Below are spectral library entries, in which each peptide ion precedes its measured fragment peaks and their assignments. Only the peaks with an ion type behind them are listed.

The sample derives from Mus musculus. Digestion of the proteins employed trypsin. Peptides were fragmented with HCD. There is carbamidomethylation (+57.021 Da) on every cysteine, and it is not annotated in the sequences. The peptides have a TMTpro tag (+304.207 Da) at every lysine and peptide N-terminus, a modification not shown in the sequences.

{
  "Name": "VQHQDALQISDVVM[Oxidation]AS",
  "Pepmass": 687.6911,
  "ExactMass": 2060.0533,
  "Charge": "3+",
  "peak_list": [[1096.61, 7, "b7"], [983.52, 4, "b6"], [912.49, 3, "b5"], [869.48, 8, "b13^2"], [819.94, 33, "b12^2"], [770.41, 100, "b11^2"], [761.90, 11, "b11-H2O^2+i"], [761.40, 11, "b11-H2O^2"], [712.89, 4, "b10^2"], [703.89, 4, "b10-H2O^2"], [669.38, 23, "b9^2"], [612.84, 71, "b8^2"], [548.81, 21, "b7^2"], [532.34, 5, "b2"], [492.27, 19, "b6^2"], [456.75, 9, "b5^2"], [444.21, 3, "int. QISD"], [404.28, 3, "b1"], [399.23, 3, "b4^2"], [324.12, 12, "y3"], [306.11, 7, "y3-H2O"], [260.12, 4, "y3-CH4SO"], [247.11, 8, "int. VM[Oxidation]"], [219.08, 14, "int. M[Oxidation]A"], [191.09, 10, "int. M[Oxidation]A-CO"], [177.09, 6, "y2"], [159.08, 4, "y2-H2O"], [110.07, 3, "imm H"]]
}
Confidence in the match: 99%